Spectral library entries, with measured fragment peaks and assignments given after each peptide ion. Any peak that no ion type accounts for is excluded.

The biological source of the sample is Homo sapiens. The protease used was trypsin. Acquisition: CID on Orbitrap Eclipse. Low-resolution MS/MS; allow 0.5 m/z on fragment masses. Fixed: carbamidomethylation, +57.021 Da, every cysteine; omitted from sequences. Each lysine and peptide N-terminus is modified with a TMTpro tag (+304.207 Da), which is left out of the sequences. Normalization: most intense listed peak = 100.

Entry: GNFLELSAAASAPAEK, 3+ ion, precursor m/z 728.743
374.7   3 <y4++>
451.3   8 <y1>
452.3   1 <y1 iso1>
569.0   2 <b8++>
580.4   3 <y2>
640.0   36 <b10++>
674.5   19 <b11-H2O++>
683.4   10 <b11++>
710.0   100 <b12-H2O++>
748.5   66 <y4>
749.5   10 <y4 iso1>
819.5   5 <y5>
906.6   4 <y6>
Assignment confidence: 99%